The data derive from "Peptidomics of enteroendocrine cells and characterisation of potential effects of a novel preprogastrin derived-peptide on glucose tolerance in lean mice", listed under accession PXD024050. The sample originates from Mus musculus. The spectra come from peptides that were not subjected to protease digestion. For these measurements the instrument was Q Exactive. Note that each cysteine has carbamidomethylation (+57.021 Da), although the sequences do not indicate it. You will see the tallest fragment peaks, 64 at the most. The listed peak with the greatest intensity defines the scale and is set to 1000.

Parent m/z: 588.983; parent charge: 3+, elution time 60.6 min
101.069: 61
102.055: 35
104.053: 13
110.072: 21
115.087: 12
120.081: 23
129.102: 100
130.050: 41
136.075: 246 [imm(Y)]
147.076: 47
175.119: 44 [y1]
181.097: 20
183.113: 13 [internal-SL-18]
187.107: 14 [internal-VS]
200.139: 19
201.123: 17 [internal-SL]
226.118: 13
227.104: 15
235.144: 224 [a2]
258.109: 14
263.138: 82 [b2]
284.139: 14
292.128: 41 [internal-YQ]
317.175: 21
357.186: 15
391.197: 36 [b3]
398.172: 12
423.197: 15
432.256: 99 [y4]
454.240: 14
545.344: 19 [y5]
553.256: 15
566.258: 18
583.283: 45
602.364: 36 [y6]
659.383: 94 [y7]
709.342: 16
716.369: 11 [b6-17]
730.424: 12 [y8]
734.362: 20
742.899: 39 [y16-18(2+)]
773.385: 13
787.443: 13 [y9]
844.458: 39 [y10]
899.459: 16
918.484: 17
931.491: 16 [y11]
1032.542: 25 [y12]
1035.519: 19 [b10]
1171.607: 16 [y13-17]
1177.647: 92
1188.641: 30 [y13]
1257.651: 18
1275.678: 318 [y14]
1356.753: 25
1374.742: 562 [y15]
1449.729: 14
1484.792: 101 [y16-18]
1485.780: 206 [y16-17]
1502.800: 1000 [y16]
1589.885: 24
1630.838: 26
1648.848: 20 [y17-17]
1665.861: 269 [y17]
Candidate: VYQVSRTSGGAGGLGSLR [99%]
Molecular formula: C74H125N25O25 | Matched intensity: 81% | Protein's organism: Mus musculus | Observed mass: 1763.927 Da | Order not shown by the fragments: G15-L17